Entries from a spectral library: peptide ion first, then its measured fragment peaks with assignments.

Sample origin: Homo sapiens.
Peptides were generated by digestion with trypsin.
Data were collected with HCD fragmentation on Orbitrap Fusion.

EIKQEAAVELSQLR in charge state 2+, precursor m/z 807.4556
110.072 284
120.082 999
129.103 530
130.087 221
136.077 340
147.114 270
171.114 132
173.412 227
175.121 361 y1+
177.104 166
185.167 173
187.073 339
197.131 308
201.124 133
205.099 172
215.141 965 a2+
218.152 270
225.125 269 b2-H2O+
240.100 387
243.136 326 b2+
258.111 311
262.122 228
288.207 180 y2+
318.184 192
350.137 168
381.194 132
416.264 178 y3+
440.179 129
481.260 253
503.302 345 y4+
509.258 166
595.814 199
611.280 194
616.379 520 y5+
629.280 135
629.839 133
703.218 182
706.648 138
713.969 324
728.382 384
745.429 773 y6+
759.884 198
768.387 166
779.410 405
839.428 435
844.494 659 y7+
907.471 330
915.535 686 y8+
952.506 334
956.476 519
956.976 747
986.574 982 y9+
1023.552 270
1024.538 163
1035.536 177
1115.616 497 y10+
1116.592 149
1149.570 131
1150.590 251
1186.641 262
1187.610 176
1243.696 222 y11+
1372.702 479
1387.750 145
Estimated confidence: 99%